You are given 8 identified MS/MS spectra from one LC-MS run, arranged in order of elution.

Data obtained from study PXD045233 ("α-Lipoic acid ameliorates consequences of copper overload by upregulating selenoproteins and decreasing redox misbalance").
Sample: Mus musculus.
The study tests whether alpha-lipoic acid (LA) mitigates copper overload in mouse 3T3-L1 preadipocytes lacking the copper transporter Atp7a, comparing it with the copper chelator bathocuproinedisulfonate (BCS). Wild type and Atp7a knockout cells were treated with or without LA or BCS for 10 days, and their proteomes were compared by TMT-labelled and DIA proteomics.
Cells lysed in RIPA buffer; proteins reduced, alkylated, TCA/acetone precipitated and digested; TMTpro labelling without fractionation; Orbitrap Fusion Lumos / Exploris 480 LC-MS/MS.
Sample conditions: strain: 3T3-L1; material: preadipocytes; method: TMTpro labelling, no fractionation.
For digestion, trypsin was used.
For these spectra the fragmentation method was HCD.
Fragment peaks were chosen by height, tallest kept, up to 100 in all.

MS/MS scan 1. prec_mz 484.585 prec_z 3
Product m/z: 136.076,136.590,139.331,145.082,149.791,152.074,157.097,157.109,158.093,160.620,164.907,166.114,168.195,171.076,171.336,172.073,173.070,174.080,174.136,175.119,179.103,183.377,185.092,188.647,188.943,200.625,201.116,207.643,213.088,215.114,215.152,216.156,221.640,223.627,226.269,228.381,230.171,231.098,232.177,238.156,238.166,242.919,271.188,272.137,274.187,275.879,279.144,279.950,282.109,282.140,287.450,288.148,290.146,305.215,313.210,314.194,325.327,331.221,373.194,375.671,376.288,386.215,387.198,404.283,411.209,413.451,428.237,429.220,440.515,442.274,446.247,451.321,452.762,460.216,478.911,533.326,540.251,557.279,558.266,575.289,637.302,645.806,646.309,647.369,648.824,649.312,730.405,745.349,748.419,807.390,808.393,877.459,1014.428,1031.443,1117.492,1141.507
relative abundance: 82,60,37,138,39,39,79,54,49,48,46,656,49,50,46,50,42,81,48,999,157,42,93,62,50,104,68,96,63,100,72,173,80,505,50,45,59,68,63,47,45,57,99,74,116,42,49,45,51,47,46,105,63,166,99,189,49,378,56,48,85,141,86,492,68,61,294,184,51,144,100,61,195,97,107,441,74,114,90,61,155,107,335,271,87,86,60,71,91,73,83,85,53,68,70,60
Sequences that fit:
1) [TMTpro]-VENTEEN[Deamidated]RR - 99%
Matched intensity: 55%
Fragment annotation:
* 157.11 = y1-H2O
* 158.09 = y1-NH3
* 166.11 = y2^2
* 175.12 = y1
* 213.09 = TE-H2O internal
* 215.11 = y3-NH3^2
* 223.63 = y3^2
* 231.10 = TE internal
* 272.14 = N[Deamidated]R internal
* 279.14 = y4-H2O^2
* 288.15 = y4^2
* 305.22 = cleaved tag
* 313.21 = y2-H2O
* 314.19 = y2-NH3
* 331.22 = y2
* 376.29 = a1
* 404.28 = b1
* 428.24 = y3-H2O
* 429.22 = y3-NH3
* 446.25 = y3
* 460.22 = y7^2
* 478.91 = parent-NH3^3
* 533.33 = b2
* 557.28 = y4-H2O
* 558.27 = y4-NH3
* 575.29 = y4
* 647.37 = b3
* 730.41 = b4-H2O
* 748.42 = b4
* 877.46 = b5
* 1031.44 = y8-NH3

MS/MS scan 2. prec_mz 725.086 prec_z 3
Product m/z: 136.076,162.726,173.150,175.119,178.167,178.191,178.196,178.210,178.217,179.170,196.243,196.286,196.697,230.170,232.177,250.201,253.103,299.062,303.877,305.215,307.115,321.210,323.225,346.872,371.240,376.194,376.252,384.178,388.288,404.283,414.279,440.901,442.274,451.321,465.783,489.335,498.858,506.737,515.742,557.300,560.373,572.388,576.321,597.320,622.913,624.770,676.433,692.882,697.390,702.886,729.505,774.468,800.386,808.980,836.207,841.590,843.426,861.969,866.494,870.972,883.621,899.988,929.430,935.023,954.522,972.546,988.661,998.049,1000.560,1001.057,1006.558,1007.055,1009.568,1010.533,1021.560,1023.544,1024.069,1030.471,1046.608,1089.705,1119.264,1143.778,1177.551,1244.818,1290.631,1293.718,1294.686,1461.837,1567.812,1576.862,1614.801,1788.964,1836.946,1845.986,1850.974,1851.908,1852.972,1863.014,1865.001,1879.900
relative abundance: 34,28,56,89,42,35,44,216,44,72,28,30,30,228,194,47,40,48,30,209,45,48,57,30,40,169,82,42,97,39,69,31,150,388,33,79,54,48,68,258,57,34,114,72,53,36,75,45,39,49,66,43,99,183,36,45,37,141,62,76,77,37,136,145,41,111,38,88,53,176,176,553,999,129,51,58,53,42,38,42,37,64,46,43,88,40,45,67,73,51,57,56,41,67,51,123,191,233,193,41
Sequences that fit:
1) [TMTpro]-HDNEETFLK[TMTpro]K[TMTpro] - 99%
Matched intensity: 25%
Cleavage: one end was not made by the enzyme
Fragment annotation:
* 305.22 = cleaved tag
* 414.28 = a1
* 442.27 = b1
* 451.32 = y1
* 498.86 = y3^2
* 506.74 = b6-H2O^2
* 515.74 = b6^2
* 557.30 = b2
* 572.39 = y4^2
* 622.91 = y5^2
* 800.39 = b4
* 808.98 = y8^2
* 861.97 = b9^2
* 866.49 = y9^2
* 883.62 = y2
* 929.43 = b5
* 1030.47 = b6
* 1143.78 = y4
* 1177.55 = b7
* 1244.82 = y5
* 1290.63 = b8

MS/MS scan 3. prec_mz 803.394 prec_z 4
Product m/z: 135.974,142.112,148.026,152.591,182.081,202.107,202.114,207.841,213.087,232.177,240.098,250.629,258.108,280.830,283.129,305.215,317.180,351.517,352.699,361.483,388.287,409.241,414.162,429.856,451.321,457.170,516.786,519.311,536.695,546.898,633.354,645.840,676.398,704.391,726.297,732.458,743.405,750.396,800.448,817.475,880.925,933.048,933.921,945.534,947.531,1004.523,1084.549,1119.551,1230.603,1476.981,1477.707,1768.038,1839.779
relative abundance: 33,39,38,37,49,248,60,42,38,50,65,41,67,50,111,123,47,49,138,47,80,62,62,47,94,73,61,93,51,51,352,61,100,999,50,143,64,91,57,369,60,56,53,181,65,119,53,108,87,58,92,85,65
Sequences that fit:
1) [TMTpro]-VDNALQSGNSQESVTEQDSK[TMTpro]DSTY - 90%
Matched intensity: 55%
Cleavage: one end was not made by the enzyme
Fragment annotation:
* 182.08 = y1
* 240.10 = QE-H2O internal
* 258.11 = QE internal
* 283.13 = y2
* 305.22 = cleaved tag
* 519.31 = b2
* 633.35 = b3
* 676.40 = a4
* 704.39 = b4
* 750.40 = DSK[TMTpro]D internal
* 800.45 = b5-NH3
* 817.48 = b5
* 945.53 = b6
* 1004.52 = y6
* 1119.55 = y7
* 1477.71 = y10

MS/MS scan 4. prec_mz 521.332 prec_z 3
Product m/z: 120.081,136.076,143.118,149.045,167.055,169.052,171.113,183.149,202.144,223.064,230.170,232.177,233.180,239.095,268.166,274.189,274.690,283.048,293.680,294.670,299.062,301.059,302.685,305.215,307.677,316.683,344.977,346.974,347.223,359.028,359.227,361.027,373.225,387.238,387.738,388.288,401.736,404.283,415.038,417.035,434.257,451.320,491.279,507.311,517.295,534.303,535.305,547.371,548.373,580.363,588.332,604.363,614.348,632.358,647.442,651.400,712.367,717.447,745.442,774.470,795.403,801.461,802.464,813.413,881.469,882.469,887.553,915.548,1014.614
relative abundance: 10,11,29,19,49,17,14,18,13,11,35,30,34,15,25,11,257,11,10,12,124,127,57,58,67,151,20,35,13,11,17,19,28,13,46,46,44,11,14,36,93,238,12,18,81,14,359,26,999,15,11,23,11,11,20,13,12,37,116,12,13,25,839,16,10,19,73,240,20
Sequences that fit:
1) [TMTpro]-ETPIGLVPK[TMTpro] - 99%
Matched intensity: 72%
Cleavage: one end was not made by the enzyme
Fragment annotation:
* 143.12 = IG-CO internal
* 171.11 = IG internal
* 268.17 = PIG internal
* 274.69 = y2^2
* 305.22 = cleaved tag
* 434.26 = b1
* 451.32 = y1
* 507.31 = a2
* 517.30 = b2-H2O
* 535.31 = b2
* 548.37 = y2
* 604.36 = a3
* 614.35 = b3-H2O
* 632.36 = b3
* 647.44 = y3
* 717.45 = a4
* 745.44 = b4
* 774.47 = a5
* 802.46 = b5
* 887.55 = a6
* 915.55 = b6
* 1014.61 = b7

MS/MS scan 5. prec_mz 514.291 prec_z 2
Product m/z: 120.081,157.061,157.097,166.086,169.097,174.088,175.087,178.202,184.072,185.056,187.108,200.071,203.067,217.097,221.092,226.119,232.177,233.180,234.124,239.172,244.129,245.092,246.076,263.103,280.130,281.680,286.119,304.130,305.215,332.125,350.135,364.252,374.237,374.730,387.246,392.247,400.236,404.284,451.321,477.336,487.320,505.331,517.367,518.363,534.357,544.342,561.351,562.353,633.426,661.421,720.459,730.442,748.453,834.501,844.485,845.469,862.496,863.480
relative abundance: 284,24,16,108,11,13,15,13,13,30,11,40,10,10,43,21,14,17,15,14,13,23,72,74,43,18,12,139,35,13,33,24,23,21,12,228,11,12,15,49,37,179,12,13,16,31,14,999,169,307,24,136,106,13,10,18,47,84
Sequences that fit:
1) [TMTpro]-SIGVSNF - 98%
Matched intensity: 80%
Cleavage: one end was not made by the enzyme
Fragment annotation:
* 120.08 = imm. F
* 157.10 = GV internal
* 166.09 = y1
* 169.10 = VS-H2O internal
* 187.11 = VS internal
* 226.12 = GVS-H2O internal
* 244.13 = GVS internal
* 263.10 = y2-NH3
* 280.13 = y2
* 305.22 = cleaved tag
* 350.14 = y3-NH3
* 364.25 = a1
* 392.25 = b1
* 477.34 = a2
* 487.32 = b2-H2O
* 505.33 = b2
* 534.36 = a3
* 544.34 = b3-H2O
* 562.35 = b3
* 633.43 = a4
* 661.42 = b4
* 720.46 = a5
* 730.44 = b5-H2O
* 748.45 = b5
* 834.50 = a6
* 844.49 = b6-H2O
* 845.47 = b6-NH3
* 862.50 = b6

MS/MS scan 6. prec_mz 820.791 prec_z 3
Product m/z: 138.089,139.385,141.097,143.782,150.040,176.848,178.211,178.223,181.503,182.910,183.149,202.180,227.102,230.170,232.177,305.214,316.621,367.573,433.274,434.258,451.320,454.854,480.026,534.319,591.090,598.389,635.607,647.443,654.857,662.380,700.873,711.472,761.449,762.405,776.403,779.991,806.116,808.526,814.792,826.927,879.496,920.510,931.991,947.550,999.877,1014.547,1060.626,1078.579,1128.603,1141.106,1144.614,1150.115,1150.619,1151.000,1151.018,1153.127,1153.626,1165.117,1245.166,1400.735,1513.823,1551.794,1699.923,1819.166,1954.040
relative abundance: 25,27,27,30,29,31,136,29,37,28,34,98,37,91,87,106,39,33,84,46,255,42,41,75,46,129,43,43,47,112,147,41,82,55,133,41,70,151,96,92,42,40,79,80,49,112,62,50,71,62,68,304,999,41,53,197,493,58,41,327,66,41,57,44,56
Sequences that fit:
1) [TMTpro]-QTQVSVLPEGGETPLFK[TMTpro] plus a sodium ion in place of a proton (+21.982 Da), site not determined - 90%
Fragment annotation:
* 305.21 = cleaved tag
* 433.27 = b1
* 451.32 = y1
* 534.32 = b2
* 598.39 = y2
* 662.38 = b3
* 700.87 = y10^2
* 711.47 = y3
* 761.45 = b4
* 808.53 = y4
* 814.79 = parent-H2O^3
* 947.55 = b6
* 1014.55 = y16^2
* 1060.63 = b7
* 1400.74 = y10
* 1513.82 = y11
* 1551.79 = b12
* 1699.92 = y13

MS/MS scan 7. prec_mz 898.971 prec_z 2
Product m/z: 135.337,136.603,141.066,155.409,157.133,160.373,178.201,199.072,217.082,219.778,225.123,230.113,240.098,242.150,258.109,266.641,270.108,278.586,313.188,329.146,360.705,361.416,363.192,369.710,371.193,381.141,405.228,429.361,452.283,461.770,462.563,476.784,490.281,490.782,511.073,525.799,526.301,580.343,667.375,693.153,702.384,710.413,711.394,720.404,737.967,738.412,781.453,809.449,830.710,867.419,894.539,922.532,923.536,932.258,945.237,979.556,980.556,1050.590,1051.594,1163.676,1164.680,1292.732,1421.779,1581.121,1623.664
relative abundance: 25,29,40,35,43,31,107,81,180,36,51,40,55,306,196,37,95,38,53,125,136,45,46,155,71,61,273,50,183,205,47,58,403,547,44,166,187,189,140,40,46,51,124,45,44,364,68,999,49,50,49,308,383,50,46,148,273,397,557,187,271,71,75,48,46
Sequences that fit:
1) [TMTpro]-FQSAAIGALQEASEA - 99%
Matched intensity: 40%
Cleavage: one end was not made by the enzyme
Fragment annotation:
* 230.11 = SAA internal
* 242.15 = AIG internal
* 313.19 = ALQ internal
* 329.15 = QEA internal
* 371.19 = LQE internal
* 452.28 = b1
* 580.34 = b2
* 667.38 = b3
* 710.41 = a4
* 720.40 = b4-H2O
* 738.41 = b4
* 781.45 = a5
* 809.45 = b5
* 894.54 = a6
* 922.53 = b6
* 979.56 = b7
* 1050.59 = b8
* 1163.68 = b9

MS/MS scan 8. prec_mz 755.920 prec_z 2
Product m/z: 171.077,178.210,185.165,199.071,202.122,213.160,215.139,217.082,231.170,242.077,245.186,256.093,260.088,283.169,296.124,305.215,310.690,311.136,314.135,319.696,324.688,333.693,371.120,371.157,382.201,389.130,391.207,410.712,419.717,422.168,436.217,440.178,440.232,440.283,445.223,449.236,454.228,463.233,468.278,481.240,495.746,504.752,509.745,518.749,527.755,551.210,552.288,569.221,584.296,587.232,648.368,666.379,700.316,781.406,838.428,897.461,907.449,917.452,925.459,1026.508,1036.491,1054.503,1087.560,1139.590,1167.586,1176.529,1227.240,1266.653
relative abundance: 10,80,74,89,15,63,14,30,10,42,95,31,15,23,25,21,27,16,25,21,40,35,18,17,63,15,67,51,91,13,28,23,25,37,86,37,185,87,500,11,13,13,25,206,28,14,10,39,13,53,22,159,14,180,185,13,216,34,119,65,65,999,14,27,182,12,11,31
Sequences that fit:
1) [TMTpro]-YPTDGSEIVLL - 99%
Matched intensity: 68%
Cleavage: one end was not made by the enzyme
Fragment annotation:
* 185.17 = IV-CO internal
* 199.07 = TD-H2O internal
* 213.16 = IV internal
* 217.08 = TD internal
* 242.08 = DGS-H2O internal
* 245.19 = y2
* 260.09 = DGS internal
* 296.12 = PTD-H2O internal
* 305.22 = cleaved tag
* 314.14 = PTD internal
* 371.16 = PTDG internal
* 389.13 = DGSE internal
* 440.28 = a1
* 468.28 = b1
* 587.23 = PTDGSE internal
* 648.37 = b3-H2O
* 666.38 = b3
* 781.41 = b4
* 838.43 = b5
* 897.46 = a6
* 907.45 = b6-H2O
* 925.46 = b6
* 1026.51 = a7
* 1036.49 = b7-H2O
* 1054.50 = b7
* 1139.59 = a8
* 1167.59 = b8
* 1266.65 = b9